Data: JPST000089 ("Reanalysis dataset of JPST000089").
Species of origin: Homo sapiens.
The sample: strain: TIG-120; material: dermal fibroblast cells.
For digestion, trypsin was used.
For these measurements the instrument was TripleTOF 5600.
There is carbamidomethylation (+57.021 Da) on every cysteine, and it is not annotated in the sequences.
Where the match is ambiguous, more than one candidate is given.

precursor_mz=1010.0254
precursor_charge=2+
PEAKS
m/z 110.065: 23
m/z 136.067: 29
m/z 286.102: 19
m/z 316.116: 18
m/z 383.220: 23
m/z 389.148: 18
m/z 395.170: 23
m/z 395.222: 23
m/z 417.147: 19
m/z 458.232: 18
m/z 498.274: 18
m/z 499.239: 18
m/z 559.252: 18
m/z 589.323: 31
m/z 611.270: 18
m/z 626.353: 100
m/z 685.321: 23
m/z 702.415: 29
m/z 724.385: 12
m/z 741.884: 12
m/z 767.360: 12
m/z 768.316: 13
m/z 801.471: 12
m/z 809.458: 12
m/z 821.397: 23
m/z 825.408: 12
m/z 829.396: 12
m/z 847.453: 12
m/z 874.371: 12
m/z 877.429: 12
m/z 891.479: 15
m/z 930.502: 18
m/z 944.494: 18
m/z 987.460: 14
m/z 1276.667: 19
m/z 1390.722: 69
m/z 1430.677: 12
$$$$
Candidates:
1. LTGEEVNSCVEVLLEEAK	strong
PTMs: only the fixed ones
Molecular formula: C85H143N21O33S
Theoretical neutral mass: 2017.9878 Da
Error: +24.0 ppm
Cleavages seen: 5 of 17
Taxon: Homo sapiens
Precursor neutral mass: 2018.036 Da
Stretches of unproven order: L1-N7, S8-V10, L14-K18
Ion assignments:
458.232 → y4-H2O+
589.323 → y5+
702.415 → y6+
801.471 → y7+
930.502 → y8+
1276.667 → y11+
1430.677 → b13+